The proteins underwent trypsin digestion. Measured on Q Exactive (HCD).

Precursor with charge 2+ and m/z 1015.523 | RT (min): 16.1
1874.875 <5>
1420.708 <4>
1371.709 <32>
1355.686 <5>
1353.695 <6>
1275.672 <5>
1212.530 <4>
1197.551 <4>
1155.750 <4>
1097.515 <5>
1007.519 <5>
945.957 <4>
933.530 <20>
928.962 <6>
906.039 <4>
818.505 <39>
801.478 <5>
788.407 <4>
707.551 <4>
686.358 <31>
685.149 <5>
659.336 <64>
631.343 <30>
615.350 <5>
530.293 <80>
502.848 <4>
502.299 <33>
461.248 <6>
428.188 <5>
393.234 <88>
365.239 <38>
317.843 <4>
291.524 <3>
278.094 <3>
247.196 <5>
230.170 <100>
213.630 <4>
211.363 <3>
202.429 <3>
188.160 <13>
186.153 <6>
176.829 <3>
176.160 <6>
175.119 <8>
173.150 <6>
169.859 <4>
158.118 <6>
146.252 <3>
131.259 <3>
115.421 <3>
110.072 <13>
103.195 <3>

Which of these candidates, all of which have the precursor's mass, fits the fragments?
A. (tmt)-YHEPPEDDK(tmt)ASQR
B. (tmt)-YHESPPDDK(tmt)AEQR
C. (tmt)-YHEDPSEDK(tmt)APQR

A.

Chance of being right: 0.99
Fragment matches:
mz,ion
110.072,immonium H
175.119,y1
230.170,whole tag
365.239,a1
393.234,b1
461.248,y4
502.299,a2
530.293,b2
631.343,a3
659.336,b3
686.358,y10++
801.478,y5-NH3
818.505,y5
933.530,y6
1097.515,b7
1212.530,b8
1353.695,y10-H2O
1371.709,y10